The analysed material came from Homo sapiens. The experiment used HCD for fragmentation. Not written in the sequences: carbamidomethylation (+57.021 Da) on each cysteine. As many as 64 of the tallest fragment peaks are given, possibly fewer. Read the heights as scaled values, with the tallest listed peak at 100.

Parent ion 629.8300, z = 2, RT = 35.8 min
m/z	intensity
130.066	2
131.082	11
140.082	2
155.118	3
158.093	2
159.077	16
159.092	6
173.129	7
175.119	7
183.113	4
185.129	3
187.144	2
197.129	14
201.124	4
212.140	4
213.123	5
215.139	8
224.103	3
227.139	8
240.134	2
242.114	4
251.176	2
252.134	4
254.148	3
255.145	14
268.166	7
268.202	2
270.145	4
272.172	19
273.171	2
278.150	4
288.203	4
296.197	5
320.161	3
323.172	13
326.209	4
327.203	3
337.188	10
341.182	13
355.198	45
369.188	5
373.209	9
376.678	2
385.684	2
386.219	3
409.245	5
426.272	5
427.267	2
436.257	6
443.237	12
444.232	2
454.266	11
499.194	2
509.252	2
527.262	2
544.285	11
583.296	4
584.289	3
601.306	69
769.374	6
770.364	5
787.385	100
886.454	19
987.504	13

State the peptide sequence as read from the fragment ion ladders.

At charge 2+, a precursor m/z of 629.8300 gives a neutral mass of 1257.645 Da.

y series, read from the C-terminus, starting from water plus a proton (19.018):
y1 175.119: +156.101 = R
y2 272.172: +97.053 = P
y3 386.219: +114.047 = N
y4 443.237: +57.018 = G
y5 544.285: +101.048 = T
y6 601.306: +57.021 = G
y7 787.385: +186.079 = W
y8 886.454: +99.069 = V
The whole peptide (MH+) lies 372.20 above the last y ion, matching a stretch that the mass alone does not identify

For the b series, read from the N-terminus and start from a proton (1.007):
b2 159.077: +158.070 = a gap, perhaps A + S, or G + T
b4 373.209: +214.132 = a gap, perhaps L/I + T

These steps get as far as [158.070][214.132]VWGTGNPR, leaving the gaps open.

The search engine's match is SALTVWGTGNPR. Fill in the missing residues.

Gap 158.070 -> SA (158.069)
Gap 214.132 -> LT (214.132)
The whole peptide comes to 1257.647 Da, against 1257.645 measured.

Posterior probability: 0.99
Identified fragments:
  131.08 a2
  158.09 y1-NH3
  159.08 b2
  159.09 imm(W)
  173.13 int TV-CO
  175.12 y1
  183.11 int TV-H2O
  185.13 int AL
  187.14 int LT-CO
  197.13 int LT-H2O
  201.12 int TV
  215.14 int LT
  254.15 b3-H2O
  255.15 y2-NH3
  272.17 y2
  355.20 b4-H2O
  369.19 y3-NH3
  373.21 b4
  385.68 y7-NH3 2+
  386.22 y3
  443.24 y4
  454.27 b5-H2O
  527.26 y5-NH3
  544.29 y5
  583.30 y6-H2O
  601.31 y6
  769.37 y7-H2O
  770.36 y7-NH3
  787.39 y7
  886.45 y8